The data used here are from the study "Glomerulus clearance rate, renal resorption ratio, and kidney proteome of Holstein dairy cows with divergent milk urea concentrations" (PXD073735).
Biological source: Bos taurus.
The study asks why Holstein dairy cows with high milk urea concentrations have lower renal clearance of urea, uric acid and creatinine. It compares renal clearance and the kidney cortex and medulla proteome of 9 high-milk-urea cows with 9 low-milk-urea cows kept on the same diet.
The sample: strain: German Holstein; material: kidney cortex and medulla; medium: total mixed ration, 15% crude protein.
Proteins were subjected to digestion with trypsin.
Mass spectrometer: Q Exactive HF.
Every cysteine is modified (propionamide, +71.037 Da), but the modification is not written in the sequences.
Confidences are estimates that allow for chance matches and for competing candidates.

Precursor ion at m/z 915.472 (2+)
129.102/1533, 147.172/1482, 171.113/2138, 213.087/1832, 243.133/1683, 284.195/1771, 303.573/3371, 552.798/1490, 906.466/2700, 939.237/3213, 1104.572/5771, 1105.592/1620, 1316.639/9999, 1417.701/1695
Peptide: GLLETPDPTGNALM[Dioxidation]QLK (35%)
Observed mass: 1828.929 Da
Identified fragments: y1-H2O = 129.102 | b2 = 171.113 | internal PD = 213.087 | internal LE = 243.133 | b3 = 284.195 | y10++ = 552.798 | y8 = 906.466 | y10 = 1104.572 | y12 = 1316.639 | y13 = 1417.701